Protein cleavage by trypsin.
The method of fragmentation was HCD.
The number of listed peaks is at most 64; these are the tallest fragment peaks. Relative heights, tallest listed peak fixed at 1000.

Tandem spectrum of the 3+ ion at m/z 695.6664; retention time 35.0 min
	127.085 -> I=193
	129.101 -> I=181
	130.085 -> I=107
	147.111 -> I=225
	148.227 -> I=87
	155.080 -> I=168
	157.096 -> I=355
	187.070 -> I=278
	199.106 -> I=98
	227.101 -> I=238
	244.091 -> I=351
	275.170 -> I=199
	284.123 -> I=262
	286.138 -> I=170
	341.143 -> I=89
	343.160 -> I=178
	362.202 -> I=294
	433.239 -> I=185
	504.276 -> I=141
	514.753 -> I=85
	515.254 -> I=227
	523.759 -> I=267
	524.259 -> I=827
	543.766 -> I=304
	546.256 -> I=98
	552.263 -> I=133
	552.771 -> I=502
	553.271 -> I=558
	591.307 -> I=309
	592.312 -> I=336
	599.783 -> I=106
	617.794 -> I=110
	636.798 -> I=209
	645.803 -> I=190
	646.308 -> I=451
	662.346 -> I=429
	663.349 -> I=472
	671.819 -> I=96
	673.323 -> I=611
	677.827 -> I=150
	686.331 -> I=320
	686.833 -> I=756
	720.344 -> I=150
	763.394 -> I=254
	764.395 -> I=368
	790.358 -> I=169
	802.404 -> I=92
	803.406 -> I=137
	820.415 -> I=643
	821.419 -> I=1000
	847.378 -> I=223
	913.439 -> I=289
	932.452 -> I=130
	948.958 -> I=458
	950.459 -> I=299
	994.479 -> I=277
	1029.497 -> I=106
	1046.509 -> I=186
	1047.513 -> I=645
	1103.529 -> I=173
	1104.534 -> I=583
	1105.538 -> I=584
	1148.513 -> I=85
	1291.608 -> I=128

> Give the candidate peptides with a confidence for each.
STATERPPPGPFGPSDEQSK, high

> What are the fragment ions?
| m/z | ion |
|---|---|
| 147.111 | y1 |
| 362.202 | y3 |
| 790.358 | y7 |
| 847.378 | y8 |
| 546.256 | y10²⁺ |
| 1148.513 | y11 |
| 671.819 | y13²⁺ |
| 720.344 | y14²⁺ |
| 913.439 | y17²⁺ |
| 948.958 | y18²⁺ |
| 646.308 | b6 |
| 994.479 | b10 |
| 129.101 | y1-H2O |
| 130.085 | y1-NH3 |
| 343.160 | b4-H2O |